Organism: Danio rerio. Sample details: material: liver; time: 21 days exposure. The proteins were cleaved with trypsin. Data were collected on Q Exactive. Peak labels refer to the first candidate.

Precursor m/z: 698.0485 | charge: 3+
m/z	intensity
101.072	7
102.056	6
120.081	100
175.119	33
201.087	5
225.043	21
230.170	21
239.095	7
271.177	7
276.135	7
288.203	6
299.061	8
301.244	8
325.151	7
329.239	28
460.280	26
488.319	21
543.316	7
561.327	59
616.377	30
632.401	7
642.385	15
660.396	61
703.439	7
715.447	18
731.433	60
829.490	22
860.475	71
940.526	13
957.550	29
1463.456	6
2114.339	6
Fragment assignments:
175.12,y1+ +R
288.20,y2+ +L
488.32,y4+ +SI
616.38,y5+ +Q
715.45,y6+ +V
829.49,y7+ +N
957.55,y8+ +Q
329.24,b1+ +[TMT6plex]-V
460.28,b2+ +M
561.33,b3+ +T
660.40,b4+ +V
731.43,b5+ +A
860.48,b6+ +E
271.18,y2-NH3+
940.53,y8-NH3+
642.39,b4-H2O+
301.24,a1+
632.40,a4+
703.44,a5+
201.09,internal AE
276.14,internal FQ
101.07,immonium Q
102.06,immonium E
120.08,immonium F
230.17,cleaved tag
Top hit: [TMT6plex]-VMTVAEFQQNVQSILR (confident, 99%)
Elemental formula: C89[13C]4H155N24[15N]O27S | Bond coverage: 13 of 15 | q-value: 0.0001